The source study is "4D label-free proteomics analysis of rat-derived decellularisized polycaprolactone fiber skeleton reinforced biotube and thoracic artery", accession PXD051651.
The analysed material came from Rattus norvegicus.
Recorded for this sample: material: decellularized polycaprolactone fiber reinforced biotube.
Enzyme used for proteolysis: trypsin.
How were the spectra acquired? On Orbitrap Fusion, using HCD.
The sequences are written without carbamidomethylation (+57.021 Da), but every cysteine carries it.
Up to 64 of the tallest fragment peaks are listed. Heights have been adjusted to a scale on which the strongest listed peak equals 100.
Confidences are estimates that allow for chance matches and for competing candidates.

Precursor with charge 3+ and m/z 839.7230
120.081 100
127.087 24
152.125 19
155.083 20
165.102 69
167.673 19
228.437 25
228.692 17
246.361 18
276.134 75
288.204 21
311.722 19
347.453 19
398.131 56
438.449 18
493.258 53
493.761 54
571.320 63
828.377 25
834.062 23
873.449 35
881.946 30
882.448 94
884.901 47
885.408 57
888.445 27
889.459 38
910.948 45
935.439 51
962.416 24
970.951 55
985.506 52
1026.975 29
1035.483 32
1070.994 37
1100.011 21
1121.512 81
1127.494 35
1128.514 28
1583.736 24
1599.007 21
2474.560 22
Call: FQTAEATGQDLLDGNHEASDEIR
ID confidence: 90%
PTMs: none
Calculated mass: 2516.1415 Da
Backbone bonds with an ion: 9 of 22
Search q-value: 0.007
Species: Rattus norvegicus
Assignments: 288.20 is y2; 1127.49 is y10; 1583.74 is y14; 884.90 is y16++; 935.44 is y17++; 970.95 is y18++; 1035.48 is y19++; 1070.99 is y20++; 1121.51 is y21++; 276.13 is b2; 1026.98 is y19-NH3++; 834.06 is precursor-NH3+++; 120.08 is imm F; 885.41 is y16++ isotope